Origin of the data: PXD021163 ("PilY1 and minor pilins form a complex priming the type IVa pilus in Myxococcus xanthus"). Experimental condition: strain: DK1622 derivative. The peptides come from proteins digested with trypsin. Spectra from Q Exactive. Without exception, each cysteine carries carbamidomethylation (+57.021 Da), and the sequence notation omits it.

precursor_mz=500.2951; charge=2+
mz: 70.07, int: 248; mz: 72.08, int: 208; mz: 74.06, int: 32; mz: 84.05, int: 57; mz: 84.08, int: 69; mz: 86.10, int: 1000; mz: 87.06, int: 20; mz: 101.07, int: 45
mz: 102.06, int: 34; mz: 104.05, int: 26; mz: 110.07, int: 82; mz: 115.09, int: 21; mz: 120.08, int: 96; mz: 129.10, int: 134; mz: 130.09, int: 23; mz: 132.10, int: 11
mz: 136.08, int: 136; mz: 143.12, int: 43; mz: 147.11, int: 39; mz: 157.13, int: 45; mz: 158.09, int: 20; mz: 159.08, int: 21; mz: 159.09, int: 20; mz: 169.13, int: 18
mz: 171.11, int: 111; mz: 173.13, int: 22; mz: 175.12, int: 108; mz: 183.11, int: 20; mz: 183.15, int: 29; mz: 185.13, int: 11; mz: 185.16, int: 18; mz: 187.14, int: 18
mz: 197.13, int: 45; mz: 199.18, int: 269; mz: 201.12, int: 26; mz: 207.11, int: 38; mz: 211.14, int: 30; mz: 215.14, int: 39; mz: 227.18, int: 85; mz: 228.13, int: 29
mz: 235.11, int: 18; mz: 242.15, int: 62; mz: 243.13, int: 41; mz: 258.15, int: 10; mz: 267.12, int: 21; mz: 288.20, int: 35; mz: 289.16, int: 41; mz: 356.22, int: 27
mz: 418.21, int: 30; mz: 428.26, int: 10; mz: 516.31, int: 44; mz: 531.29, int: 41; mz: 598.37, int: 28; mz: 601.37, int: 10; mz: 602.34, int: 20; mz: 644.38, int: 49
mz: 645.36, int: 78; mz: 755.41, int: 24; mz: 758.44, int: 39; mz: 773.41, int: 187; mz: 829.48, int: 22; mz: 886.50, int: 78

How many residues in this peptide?
9 residues.

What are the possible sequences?
LGALEVELR
Match probability: 99%

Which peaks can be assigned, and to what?
immonium L/I = 86.10 | immonium V = 72.08 | b2 = 171.11 | y1 = 175.12 | y5 = 645.36 | y8 = 886.50 | b3 = 242.15 | immonium E-H2O = 84.05 | AL-CO internal = 157.13 | y4 = 516.31 | a2 = 143.12 | LE internal = 243.13 | y6 = 758.44 | LE-CO internal = 215.14 | y2 = 288.20 | immonium E = 102.06 | y7 = 829.48 | y1-NH3 = 158.09 | AL internal = 185.13

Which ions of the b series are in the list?
b2 and b3.